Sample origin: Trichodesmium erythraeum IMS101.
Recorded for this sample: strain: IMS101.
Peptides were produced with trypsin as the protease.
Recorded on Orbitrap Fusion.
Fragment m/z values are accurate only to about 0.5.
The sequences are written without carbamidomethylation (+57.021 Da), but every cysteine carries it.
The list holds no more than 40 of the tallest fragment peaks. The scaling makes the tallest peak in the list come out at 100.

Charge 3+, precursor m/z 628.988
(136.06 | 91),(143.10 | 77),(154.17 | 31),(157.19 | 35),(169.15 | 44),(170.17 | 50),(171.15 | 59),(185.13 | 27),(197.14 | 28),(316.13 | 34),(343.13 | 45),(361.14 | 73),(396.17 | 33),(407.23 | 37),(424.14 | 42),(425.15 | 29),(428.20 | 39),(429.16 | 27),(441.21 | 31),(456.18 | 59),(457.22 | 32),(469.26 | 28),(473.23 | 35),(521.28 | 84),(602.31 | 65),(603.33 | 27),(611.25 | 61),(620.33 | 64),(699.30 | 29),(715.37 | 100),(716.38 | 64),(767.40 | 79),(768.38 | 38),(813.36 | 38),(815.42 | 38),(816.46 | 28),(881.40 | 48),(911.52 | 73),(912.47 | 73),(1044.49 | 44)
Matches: {"GIGDLGQEAYNFVNFLK": "99%"}
PTMs: none
Elemental formula: C87H129N21O26
Calculated mass: 1883.9418 Da
Intensity explained: 49%
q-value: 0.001
Protein match: 4-alpha-glucanotransferase (Tery_1296, Q116E8)
Position in protein: 21-37
Protein's organism: Trichodesmium erythraeum
Observed mass: 1883.942 Da
Termini: one end was not made by the enzyme
Residues the ladder does not order: G1-I2, G3-D4, G6-A9, L16-K17
Marked peaks:
407.23 y3
521.28 y4
620.33 y5
767.40 y6
881.40 y7
441.21 y7²⁺
1044.49 y8
715.37 y12²⁺
171.15 b2
343.13 b4
456.18 b5
813.36 b15²⁺
602.31 y5-H2O
143.10 a2
136.06 imm. Y
768.38 y6 isotope